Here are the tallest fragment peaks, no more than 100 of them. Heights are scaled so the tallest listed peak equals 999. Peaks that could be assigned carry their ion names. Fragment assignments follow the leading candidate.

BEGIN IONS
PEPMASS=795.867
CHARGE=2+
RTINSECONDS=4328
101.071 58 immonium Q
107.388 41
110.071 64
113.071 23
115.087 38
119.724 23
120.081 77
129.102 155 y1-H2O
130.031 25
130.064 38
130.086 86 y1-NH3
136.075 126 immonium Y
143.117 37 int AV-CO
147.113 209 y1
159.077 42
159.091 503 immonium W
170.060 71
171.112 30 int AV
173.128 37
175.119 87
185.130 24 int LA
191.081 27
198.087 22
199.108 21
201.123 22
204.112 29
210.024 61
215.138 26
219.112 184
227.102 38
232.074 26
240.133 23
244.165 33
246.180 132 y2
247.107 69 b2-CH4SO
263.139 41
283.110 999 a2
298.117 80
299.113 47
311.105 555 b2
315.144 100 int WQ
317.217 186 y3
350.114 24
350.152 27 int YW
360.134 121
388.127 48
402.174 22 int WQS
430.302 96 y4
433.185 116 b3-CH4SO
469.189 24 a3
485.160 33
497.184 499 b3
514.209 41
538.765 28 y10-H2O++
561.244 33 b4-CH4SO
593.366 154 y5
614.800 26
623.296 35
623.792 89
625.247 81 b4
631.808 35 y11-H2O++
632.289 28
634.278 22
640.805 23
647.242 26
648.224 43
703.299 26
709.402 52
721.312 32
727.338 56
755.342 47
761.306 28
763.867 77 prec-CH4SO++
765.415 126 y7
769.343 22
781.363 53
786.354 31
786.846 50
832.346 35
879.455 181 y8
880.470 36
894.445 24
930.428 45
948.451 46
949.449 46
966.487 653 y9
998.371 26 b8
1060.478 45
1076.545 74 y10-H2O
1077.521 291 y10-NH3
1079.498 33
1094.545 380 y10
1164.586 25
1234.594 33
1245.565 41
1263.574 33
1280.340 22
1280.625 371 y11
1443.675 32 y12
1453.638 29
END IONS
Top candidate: M(ox)YWQSNGDYLAVK
Confidence: very high
Modified residues: oxidation on M1
Monoisotopic mass: 1589.7184 Da

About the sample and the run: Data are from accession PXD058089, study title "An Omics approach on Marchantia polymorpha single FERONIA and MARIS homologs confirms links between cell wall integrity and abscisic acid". Sample from Marchantia polymorpha. The peptides come from proteins digested with trypsin. The mass spectrometer used was Q Exactive Plus, with HCD as the fragmentation method.